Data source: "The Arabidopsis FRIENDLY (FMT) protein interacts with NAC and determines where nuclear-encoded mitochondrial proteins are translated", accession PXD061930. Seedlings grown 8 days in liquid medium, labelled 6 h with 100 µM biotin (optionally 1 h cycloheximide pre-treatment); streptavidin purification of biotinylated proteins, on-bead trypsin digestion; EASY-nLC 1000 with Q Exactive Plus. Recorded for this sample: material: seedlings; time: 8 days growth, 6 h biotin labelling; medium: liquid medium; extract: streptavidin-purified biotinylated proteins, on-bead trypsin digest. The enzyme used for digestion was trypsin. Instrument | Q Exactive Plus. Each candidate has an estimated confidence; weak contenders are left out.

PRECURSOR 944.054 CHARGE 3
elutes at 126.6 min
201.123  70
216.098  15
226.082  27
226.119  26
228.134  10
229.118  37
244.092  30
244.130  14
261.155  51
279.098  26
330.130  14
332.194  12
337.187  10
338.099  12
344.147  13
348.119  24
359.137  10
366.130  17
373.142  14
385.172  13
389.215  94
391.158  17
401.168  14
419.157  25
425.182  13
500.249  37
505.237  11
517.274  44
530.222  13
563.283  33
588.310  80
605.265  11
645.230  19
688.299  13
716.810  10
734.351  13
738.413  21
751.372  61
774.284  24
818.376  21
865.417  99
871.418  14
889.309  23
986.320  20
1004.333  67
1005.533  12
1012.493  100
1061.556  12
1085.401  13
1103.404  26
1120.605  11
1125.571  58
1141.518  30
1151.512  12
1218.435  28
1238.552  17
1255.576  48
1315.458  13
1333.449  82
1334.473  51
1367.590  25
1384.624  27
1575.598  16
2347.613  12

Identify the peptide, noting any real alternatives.
VEGDEDEDDVDDIENEFNYAQGANK - 99%

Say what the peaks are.
y(9) 1012.493, y(8) 865.417, y(4) 389.215, b(12) 1333.449, y(6) 588.310, a(2) 201.123, b(9) 1004.333, y(7) 751.372, y(2) 261.155, y(11) 1255.576, y(5) 517.274, b(2) 229.118, y(5)-NH3 500.249, int EN 244.092, y(10) 1141.518, b(11) 1218.435, y(12) 1384.624, int EN-H2O 226.082, b(10) 1103.404, y(12)-NH3 1367.590, b(7) 774.284, b(8) 889.309, b(9)-H2O 986.320, b(6) 645.230, y(11)-NH3 1238.552, b(14) 1575.598, int EN-CO 216.098, y(2)-NH3 244.130, int DDV 330.130, b(4) 401.168, int DDI 344.147, int FNY 425.182, b(12)-H2O 1315.458, b(10)-H2O 1085.401, y(7)-NH3 734.351, y(3) 332.194

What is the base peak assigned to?
m/z 1012.493 corresponds to y(9), i.e. the last 9 residues (FNYAQGANK), charge 1+.

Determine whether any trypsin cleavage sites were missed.
No missed cleavages.

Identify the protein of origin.
Cellulose synthase A catalytic subunit 1 [UDP-forming] (CESA1, O48946), residues 97 to 121 (other genes whose proteins hold it: 1).

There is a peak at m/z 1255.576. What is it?
The signal at m/z 1255.576 corresponds to y(11), namely the last 11 residues (NEFNYAQGANK), charge 1+.